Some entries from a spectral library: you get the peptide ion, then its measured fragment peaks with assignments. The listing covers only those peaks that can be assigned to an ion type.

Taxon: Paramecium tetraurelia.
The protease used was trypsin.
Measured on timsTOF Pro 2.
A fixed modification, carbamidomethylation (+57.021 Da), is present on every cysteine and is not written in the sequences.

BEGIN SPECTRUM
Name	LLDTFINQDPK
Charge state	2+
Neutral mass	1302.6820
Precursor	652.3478
Product m/z | height | ion
120.0809 | 7 | imm F
147.1122 | 5 | y1
199.1802 | 100 | a2
227.1751 | 10 | b2
244.1647 | 44 | y2
330.1657 | 7 | int(LDT)
364.1524 | 9 | int(DTF)
601.2977 | 11 | y5
714.3782 | 15 | y6
861.4318 | 14 | y7
962.4975 | 16 | y8
1077.5264 | 61 | y9
END SPECTRUM
Assignment confidence: 0.99